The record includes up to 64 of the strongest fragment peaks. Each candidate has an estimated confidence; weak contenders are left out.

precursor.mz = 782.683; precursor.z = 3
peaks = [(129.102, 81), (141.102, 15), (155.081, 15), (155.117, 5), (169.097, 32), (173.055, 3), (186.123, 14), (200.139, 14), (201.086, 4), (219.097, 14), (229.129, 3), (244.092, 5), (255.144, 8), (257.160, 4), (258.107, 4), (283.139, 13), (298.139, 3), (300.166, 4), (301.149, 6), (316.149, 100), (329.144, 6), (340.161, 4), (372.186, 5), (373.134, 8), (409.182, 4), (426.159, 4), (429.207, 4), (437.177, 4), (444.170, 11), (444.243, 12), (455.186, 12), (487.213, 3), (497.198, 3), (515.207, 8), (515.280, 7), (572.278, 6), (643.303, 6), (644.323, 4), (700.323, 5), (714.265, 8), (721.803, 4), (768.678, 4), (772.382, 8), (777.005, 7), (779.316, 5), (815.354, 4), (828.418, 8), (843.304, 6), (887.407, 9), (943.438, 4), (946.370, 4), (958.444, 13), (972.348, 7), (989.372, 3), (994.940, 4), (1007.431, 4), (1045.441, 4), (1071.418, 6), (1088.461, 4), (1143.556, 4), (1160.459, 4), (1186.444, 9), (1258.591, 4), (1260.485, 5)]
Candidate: [Carbamyl]-KGAGDGSDEEVDGKADGAEAKPAE
Confidence: almost certain, 99%
Could also be: nothing close
Modified residues: carbamylation on the N-terminus
Formula: C93H148N28O43
Calculated mass: 2345.0255 Da
Backbone bonds with an ion: 14 of 23
Neutral mass: 2345.027 Da
Order not shown by the fragments: K1-G2, G4-E10, G17-A18, A23-E24
Fragment ions:
y3: 316.149
internal PA: 169.097
internal PA-CO: 141.102
y2: 219.097
internal GK: 186.123
internal KA: 200.139
y10: 958.444
b3-NH3: 283.139
y4: 444.243
b5-NH3: 455.186
b12-NH3: 1186.444
y9: 887.407
b8-NH3: 714.265
internal DGAE: 373.134
y8: 772.382
parent-NH3+++: 777.005
y5: 515.280
b10-NH3: 972.348
y12++: 572.278
b9-NH3: 843.304
b11-NH3: 1071.418
internal GAEA: 329.144
internal DGK: 301.149
internal AGD: 244.092
internal DGKA: 372.186
b16-NH3++: 779.316
b13: 1260.485
b21-NH3++: 1007.431
y2-H2O: 201.086
b15-NH3++: 721.803
internal GAE: 258.107
b3: 300.166
y13: 1258.591
b4-NH3: 340.161
y12: 1143.556
y6: 644.323
internal GKA: 257.160
b2: 229.129
y3-H2O: 298.139
internal GD: 173.055
b10: 989.372

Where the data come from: The sample derives from Homo sapiens. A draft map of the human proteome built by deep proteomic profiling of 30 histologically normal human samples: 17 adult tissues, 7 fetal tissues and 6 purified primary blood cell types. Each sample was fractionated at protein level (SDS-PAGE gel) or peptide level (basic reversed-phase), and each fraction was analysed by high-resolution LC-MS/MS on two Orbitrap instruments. The fragmentation method was HCD.